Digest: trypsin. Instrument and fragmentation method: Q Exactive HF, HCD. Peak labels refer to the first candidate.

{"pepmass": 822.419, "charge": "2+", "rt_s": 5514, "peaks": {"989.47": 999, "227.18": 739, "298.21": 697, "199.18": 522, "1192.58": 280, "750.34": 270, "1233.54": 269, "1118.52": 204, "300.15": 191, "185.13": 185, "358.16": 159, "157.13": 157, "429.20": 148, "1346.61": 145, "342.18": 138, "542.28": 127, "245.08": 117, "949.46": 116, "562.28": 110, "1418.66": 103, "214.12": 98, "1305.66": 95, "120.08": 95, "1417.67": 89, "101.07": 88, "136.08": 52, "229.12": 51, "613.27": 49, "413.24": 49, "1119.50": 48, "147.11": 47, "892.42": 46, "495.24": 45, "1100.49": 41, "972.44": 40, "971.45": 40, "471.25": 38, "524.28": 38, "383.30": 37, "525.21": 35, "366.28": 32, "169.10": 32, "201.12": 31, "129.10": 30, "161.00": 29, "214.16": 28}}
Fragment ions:
m/z 147.11: y(1)
m/z 562.28: y(5)
m/z 750.34: y(7)
m/z 892.42: y(9)
m/z 989.47: y(10)
m/z 495.24: y(10)^2+
m/z 1118.52: y(11)
m/z 1233.54: y(12)
m/z 1346.61: y(13)
m/z 1417.67: y(14)
m/z 227.18: b(2)
m/z 298.21: b(3)
m/z 129.10: y(1)-18
m/z 971.45: y(10)-18
m/z 972.44: y(10)-17
m/z 1100.49: y(11)-18
m/z 199.18: a(2)
m/z 157.13: LA-28 internal
m/z 169.10: PA internal
m/z 185.13: LA internal
m/z 201.12: LD-28 internal
m/z 229.12: LD internal
m/z 245.08: DE internal
m/z 300.15: ALD internal
m/z 358.16: LDE internal
m/z 413.24: LALD internal
m/z 429.20: ALDE internal
Candidates: {"LLALDEPAAGMNATEK": "firm"}
Mods: none
Chemical formula: C70H118N18O25S
Monoisotopic mass: 1642.8236 Da
Matched intensity: 78%
Bond coverage: 9 of 15
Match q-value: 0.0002
Precursor neutral mass: 1642.823 Da